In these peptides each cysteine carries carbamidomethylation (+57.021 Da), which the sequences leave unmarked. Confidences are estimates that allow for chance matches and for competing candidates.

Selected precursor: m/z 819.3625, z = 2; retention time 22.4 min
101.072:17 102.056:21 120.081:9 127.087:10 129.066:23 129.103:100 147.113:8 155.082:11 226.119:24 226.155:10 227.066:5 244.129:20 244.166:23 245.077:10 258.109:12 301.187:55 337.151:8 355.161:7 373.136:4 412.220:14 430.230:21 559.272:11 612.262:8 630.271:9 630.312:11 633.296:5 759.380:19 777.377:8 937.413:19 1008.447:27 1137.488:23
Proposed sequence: GAEDKEACFAEEGPK
ID confidence: 0.99
Molecular formula: C68H104N18O27S
Calculated monoisotopic mass: 1636.7039 Da
Mass error: +4.0 ppm
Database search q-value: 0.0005
Source protein: Albumin (ALB, A0A3Q2I2E9)
Residues: 620-634
Measured neutral mass: 1636.710 Da
Ions assigned: 101.07 [a2], 102.06 [E immonium], 120.08 [F immonium], 127.09 [internal GP-CO], 129.07 [b2], 129.10 [y1-H2O], 147.11 [y1], 155.08 [internal GP], 226.16 [y2-H2O], 227.07 [internal ED-H2O], 244.13 [internal DK], 244.17 [y2], 245.08 [internal ED], 258.11 [b3], 301.19 [y3], 373.14 [b4], 412.22 [y4-H2O], 430.23 [y4], 559.27 [y5], 612.26 [b6-H2O], 630.27 [b6], 630.31 [y6], 633.30 [y11^2+], 777.38 [y7], 937.41 [y8], 1008.45 [y9], 1137.49 [y10]

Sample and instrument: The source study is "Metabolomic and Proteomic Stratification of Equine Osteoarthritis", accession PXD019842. Source species: Equus caballus. Experimental condition: material: synovial fluid; extract: native (no depletion). Digestion: trypsin. Acquisition instrument: Q Exactive.